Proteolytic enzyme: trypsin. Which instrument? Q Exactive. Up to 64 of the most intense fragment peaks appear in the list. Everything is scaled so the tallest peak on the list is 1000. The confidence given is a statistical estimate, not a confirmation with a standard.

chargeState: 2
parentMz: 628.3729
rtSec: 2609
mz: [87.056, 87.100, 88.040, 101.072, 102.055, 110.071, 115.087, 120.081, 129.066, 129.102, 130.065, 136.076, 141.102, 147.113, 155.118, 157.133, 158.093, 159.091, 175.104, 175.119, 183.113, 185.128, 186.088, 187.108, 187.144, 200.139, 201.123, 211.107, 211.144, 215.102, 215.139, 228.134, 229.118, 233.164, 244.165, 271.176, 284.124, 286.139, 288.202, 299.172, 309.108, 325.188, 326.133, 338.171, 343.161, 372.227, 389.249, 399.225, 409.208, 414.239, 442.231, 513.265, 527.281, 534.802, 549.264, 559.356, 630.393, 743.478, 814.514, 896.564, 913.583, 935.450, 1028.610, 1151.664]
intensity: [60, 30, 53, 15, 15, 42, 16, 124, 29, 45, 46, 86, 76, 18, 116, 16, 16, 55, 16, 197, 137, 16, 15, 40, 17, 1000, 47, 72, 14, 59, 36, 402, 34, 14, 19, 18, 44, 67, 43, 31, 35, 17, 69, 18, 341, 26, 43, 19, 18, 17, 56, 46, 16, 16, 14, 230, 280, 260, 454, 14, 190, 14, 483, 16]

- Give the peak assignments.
  a1 at 87.056, immonium D at 88.040, internal AG-CO at 101.072, internal AG at 129.066, internal AL-CO at 157.133, y1-NH3 at 158.093, y1 at 175.119, internal AL at 185.128, internal DV-CO at 187.108, internal IT-CO at 187.144, a2 at 200.139, internal ID-CO at 201.123, b2-NH3 at 211.107, internal DV at 215.102, internal IT at 215.139, b2 at 228.134, internal ID at 229.118, y2-NH3 at 271.176, internal DVA at 286.139, y2 at 288.202, b3-NH3 at 326.133, b3 at 343.161, y3-NH3 at 372.227, y3 at 389.249, internal IDVA at 399.225, b4 at 442.231, b5 at 513.265, y5 at 559.356, y6 at 630.393, y7 at 743.478, y8 at 814.514, y9-NH3 at 896.564, y9 at 913.583, y10 at 1028.610

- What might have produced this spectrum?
  NIDVALAGITIR (confidence 99%)

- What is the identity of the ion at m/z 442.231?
  Ion b4 is the peak at m/z 442.231: the first 4 residues (NIDV), charge 1+.

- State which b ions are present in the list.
  b2, b3, b4 and b5.

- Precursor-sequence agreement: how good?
  Using the theoretical m/z of 628.3721, one obtains an error of +1.3 ppm.